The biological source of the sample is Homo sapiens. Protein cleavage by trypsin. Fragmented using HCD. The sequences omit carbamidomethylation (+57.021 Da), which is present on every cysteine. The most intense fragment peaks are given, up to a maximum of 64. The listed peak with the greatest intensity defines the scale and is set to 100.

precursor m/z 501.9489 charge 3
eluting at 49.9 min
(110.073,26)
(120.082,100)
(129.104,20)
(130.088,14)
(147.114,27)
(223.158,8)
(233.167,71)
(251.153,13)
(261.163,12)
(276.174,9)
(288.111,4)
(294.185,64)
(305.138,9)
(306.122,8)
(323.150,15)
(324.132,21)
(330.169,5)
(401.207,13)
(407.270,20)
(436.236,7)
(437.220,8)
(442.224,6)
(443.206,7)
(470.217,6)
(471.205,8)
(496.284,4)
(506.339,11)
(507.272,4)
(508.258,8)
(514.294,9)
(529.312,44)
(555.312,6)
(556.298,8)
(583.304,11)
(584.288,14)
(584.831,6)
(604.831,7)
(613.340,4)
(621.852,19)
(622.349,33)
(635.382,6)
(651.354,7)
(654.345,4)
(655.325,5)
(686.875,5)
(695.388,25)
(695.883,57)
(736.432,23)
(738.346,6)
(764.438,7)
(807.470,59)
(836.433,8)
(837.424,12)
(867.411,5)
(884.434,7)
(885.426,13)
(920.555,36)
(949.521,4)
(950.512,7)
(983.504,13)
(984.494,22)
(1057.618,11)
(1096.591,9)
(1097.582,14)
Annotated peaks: y1 +K (147.114), y2 +F (294.185), y3 +I (407.270), y4 +V (506.339), y5 +E (635.382), y6 +T (736.432), y7 +A (807.470), y8 +L (920.555), y9 +H (1057.618), y9++ (529.312), y11++ +GQ[Deamidated] (622.349), y12++ +F (695.883), b2 +LF (261.163), b5 +GQ[Deamidated]H (584.288), b10 (1097.582), y1-H2O (129.104), y1-NH3 (130.088), y2-H2O (276.174), y10-H2O++ (584.831), y11-H2O++ (613.340), y12-H2O++ (686.875), a2 (233.167), a5 (556.298), internal HL-CO (223.158), internal HL (251.153), internal GQ[Deamidated]H (324.132), internal TEV (330.169), internal ATEV (401.207), internal GQ[Deamidated]HL (437.220), internal FGQ[Deamidated]H (471.205), immonium H (110.073), immonium F (120.082)
Rank 1: LFGQ[Deamidated]HLATEVIFK (prob. 95%)
Elemental formula: C72H110N16O19
Theoretical neutral mass: 1502.8133 Da
Mass error: +7.7 ppm
Source protein: Torsin-1B (TOR1B, O14657)
Location: 76-88
Measured neutral mass: 1502.825 Da